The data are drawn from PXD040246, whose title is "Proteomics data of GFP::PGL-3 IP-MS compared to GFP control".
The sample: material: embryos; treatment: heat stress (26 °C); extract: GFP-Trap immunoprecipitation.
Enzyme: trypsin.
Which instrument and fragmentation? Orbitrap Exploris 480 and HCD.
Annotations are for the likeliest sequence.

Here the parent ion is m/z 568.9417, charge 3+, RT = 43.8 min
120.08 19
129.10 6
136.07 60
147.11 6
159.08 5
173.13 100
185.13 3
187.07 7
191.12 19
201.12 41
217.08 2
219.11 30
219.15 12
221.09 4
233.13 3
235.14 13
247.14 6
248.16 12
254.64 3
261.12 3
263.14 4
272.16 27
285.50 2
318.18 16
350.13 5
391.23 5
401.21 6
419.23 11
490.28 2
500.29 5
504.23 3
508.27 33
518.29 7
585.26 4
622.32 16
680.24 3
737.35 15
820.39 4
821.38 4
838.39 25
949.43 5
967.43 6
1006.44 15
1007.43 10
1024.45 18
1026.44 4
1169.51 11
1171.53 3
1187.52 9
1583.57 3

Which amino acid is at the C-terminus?
K (lysine).

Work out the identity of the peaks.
[(147.11, "y(1) +K"), (248.16, "y(2) +T"), (508.27, "y(4) +PY"), (254.64, "y(4)++"), (622.32, "y(5) +N"), (737.35, "y(6) +D"), (838.39, "y(7) +T"), (967.43, "y(8) +E"), (1024.45, "y(9) +G"), (1187.52, "y(10) +Y"), (201.12, "b(2) +SL"), (272.16, "b(3) +A"), (419.23, "b(4) +F"), (518.29, "b(5) +V"), (129.10, "y(1)-H2O"), (820.39, "y(7)-H2O"), (821.38, "y(7)-NH3"), (949.43, "y(8)-H2O"), (1006.44, "y(9)-H2O"), (1007.43, "y(9)-NH3"), (1169.51, "y(10)-H2O"), (585.26, "y(10)-H2O++"), (401.21, "b(4)-H2O"), (500.29, "b(5)-H2O"), (173.13, "a(2)"), (391.23, "a(4)"), (159.08, "int GE-CO"), (185.13, "int LA"), (187.07, "int GE"), (191.12, "int AF-CO"), (217.08, "int TD"), (219.11, "int AF"), (219.15, "int FV-CO"), (221.09, "int YG"), (233.13, "int PY-CO"), (235.14, "int VY-CO"), (247.14, "int FV"), (261.12, "int PY"), (263.14, "int VY"), (318.18, "int AFV"), (120.08, "imm(F)"), (136.07, "imm(Y)")]

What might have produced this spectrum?
SLAFVYGETDNPYTK
Estimated probability: 0.99
Other possibilities: nothing close

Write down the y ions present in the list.
y1, y2, y4, y5, y6, y7, y8, y9 and y10.

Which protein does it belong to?
FACT complex subunit spt-16 (spt-16, Q9N5R9), residues 36 to 50.

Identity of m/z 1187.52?
mz=1187.52; ion=y(10); description=the last 10 residues (YGETDNPYTK), charge 1+

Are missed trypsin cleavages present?
Zero missed sites.